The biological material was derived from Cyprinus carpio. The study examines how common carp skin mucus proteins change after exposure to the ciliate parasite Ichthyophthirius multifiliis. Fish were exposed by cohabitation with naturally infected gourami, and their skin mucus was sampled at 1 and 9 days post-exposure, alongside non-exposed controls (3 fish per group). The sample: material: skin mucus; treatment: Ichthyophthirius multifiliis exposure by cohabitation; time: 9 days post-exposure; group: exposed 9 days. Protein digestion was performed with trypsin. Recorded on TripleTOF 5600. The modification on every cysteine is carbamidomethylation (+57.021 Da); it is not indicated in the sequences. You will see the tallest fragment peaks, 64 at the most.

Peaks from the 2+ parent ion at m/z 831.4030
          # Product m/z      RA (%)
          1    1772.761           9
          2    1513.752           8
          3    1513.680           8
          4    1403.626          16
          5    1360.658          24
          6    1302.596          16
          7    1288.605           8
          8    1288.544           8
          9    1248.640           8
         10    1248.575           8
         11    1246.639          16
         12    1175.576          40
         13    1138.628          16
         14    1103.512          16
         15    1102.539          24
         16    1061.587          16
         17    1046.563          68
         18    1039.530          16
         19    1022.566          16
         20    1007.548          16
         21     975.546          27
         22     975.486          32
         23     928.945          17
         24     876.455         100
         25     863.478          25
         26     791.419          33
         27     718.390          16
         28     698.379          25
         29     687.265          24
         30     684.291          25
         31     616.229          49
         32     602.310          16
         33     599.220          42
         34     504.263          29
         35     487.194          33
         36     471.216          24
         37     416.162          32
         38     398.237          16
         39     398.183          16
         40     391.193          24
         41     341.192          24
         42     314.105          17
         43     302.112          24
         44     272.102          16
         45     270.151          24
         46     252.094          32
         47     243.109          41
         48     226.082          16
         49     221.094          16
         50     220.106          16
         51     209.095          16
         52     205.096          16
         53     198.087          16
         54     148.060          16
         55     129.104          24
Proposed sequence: [+42.0106]-MQNAEAVSATINTNR, firm
PTMs: acetylation on the N-terminus
Backbone bonds with an ion: 7 of 14
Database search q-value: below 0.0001
Observed mass: 1660.791 Da
Identified fragments:
876.455: y8+
1046.563: y10+
616.229: b5+
599.220: b5-NH3+
487.194: b4+
416.162: b3+
302.112: b2+
687.265: b6+
1360.658: y13+
718.390: y6+
1246.639: y12+